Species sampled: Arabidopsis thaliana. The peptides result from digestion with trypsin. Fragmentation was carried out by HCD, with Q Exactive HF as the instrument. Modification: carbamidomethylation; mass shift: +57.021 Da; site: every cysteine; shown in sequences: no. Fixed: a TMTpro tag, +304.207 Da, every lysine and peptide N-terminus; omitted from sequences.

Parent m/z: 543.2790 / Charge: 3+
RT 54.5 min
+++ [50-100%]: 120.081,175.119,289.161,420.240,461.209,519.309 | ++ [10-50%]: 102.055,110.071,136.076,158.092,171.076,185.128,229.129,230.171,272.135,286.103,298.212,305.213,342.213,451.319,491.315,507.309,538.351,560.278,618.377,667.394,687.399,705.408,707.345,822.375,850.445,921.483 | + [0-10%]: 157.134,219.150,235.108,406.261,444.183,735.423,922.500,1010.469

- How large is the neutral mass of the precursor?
  The calculation (m/z − 1.00728) × 3 returns 1626.815 Da.

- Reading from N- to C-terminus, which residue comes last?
  The residue is arginine (R).

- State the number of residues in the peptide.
  Number of residues: 12.

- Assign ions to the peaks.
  {"b2": 519.309, "imm(F)": 120.081, "y2": 289.161, "b1": 420.240, "y1": 175.119, "y4": 461.209, "b3": 618.377, "y5": 560.278, "y6": 707.345, "b6": 921.483, "y7": 822.375, "y2-NH3": 272.135, "a2": 491.315, "tag ion": 305.213, "b4-H2O": 687.399, "y1-NH3": 158.092, "b4": 705.408, "y4-NH3": 444.183}

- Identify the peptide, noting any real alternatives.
  DVVSTDFVGDNR [99%]

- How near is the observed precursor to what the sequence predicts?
  The mass error is -1.4 ppm, as the calculated m/z is 543.2797.

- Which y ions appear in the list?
  y1, y2, y4, y5, y6 and y7.

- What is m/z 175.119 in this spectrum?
  Peak at m/z 175.119, assigned y1: the last residue (R), charge 1+.